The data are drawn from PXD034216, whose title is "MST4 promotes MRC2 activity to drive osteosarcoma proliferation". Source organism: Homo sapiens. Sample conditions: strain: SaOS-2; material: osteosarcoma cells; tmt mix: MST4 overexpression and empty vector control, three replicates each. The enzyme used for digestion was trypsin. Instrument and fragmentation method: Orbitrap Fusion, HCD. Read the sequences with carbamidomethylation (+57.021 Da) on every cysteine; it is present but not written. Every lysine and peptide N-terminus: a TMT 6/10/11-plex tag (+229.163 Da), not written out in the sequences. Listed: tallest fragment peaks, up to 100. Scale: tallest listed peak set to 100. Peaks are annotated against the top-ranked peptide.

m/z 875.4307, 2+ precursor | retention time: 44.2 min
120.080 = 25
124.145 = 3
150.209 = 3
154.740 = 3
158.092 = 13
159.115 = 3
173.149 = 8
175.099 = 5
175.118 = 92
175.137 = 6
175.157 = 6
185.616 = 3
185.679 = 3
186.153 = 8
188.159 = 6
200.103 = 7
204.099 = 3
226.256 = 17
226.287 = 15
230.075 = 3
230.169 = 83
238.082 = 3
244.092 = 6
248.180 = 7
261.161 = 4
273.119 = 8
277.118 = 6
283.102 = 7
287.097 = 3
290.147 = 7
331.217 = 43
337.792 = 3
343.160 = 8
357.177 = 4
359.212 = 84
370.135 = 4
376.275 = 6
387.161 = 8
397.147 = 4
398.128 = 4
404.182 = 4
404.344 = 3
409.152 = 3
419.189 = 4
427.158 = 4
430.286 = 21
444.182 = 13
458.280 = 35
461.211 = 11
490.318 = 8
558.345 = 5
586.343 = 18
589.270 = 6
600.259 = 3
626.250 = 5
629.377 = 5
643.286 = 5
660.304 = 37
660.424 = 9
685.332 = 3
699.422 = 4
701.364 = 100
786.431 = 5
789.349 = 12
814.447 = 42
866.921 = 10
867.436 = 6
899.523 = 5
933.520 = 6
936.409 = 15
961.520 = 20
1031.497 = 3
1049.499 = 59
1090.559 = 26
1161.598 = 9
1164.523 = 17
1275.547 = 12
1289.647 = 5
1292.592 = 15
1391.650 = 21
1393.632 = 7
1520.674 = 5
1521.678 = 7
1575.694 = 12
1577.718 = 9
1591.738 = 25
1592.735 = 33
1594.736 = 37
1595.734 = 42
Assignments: 175.118 -> y1; 290.147 -> y2; 404.182 -> y3; 461.211 -> y4; 589.270 -> y5; 660.304 -> y6; 789.349 -> y7; 936.409 -> y8; 1049.499 -> y9; 1164.523 -> y10; 1292.592 -> y11; 1391.650 -> y12; 359.212 -> b1; 458.280 -> b2; 586.343 -> b3; 701.364 -> b4; 814.447 -> b5; 961.520 -> b6; 1090.559 -> b7; 1161.598 -> b8; 1289.647 -> b9; 158.092 -> y1-NH3; 273.119 -> y2-NH3; 387.161 -> y3-NH3; 444.182 -> y4-NH3; 1031.497 -> y9-H2O; 1275.547 -> y11-NH3; 331.217 -> a1; 430.286 -> a2; 558.345 -> a3; 933.520 -> a6; 866.921 -> p-NH3²⁺; 200.103 -> internal AQ; 230.075 -> internal ND; 244.092 -> internal QD; 261.161 -> internal LF; 277.118 -> internal FE; 287.097 -> internal GND; 343.160 -> internal VQD; 357.177 -> internal QDL; 120.080 -> imm. F; 230.169 -> intact tag
Leading candidate: EVQDLFEAQGNDR [0.99]
Molecular formula: C71[13C]4H117N20[15N]O27
Mass error: -3.6 ppm
Explained intensity: 71%
Cleavages seen: 12 of 12
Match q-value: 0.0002
Organism: Homo sapiens
Measured neutral mass: 1748.847 Da